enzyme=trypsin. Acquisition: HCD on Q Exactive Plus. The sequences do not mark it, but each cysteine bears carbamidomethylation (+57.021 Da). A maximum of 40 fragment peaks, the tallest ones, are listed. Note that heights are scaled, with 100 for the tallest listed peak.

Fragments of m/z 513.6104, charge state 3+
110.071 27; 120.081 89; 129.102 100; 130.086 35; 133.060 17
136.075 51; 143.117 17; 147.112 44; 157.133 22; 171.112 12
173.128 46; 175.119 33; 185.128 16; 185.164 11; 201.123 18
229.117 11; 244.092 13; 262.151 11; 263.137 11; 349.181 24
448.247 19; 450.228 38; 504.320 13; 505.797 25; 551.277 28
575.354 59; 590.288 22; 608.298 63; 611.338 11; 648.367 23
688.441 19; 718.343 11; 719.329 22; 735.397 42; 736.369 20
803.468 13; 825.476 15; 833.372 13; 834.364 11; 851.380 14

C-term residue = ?
Arginine (R)

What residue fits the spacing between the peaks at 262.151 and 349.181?
That is a gap of 87.030, so it matches serine (S) (residue mass 87.032).

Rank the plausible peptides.
KYVLAIDQGTTSSR (highly likely, 85%); KYVIALDQGTTSSR (less likely, 15%)

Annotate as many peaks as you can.
mz,ion
608.298,y6
575.354,b5
136.075,immonium Y
450.228,y4
175.119,y1
551.277,y5
349.181,y3
590.288,y6-H2O
719.329,y7-NH3
157.133,int(LA-CO)
736.369,y7
688.441,b6
201.123,int(ID-CO)
185.128,int(LA)
851.380,y8
244.092,int(DQ)
833.372,y8-H2O
504.320,b4
803.468,b7
229.117,int(ID)
834.364,y8-NH3
263.137,int(YV)
718.343,y7-H2O
262.151,y2

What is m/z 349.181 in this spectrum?
You are looking at y3 at m/z 349.181, which corresponds to the last 3 residues (SSR), charge 1+.

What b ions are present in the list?
b4, b5, b6 and b7.

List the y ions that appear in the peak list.
y1, y2, y3, y4, y5, y6, y7 and y8.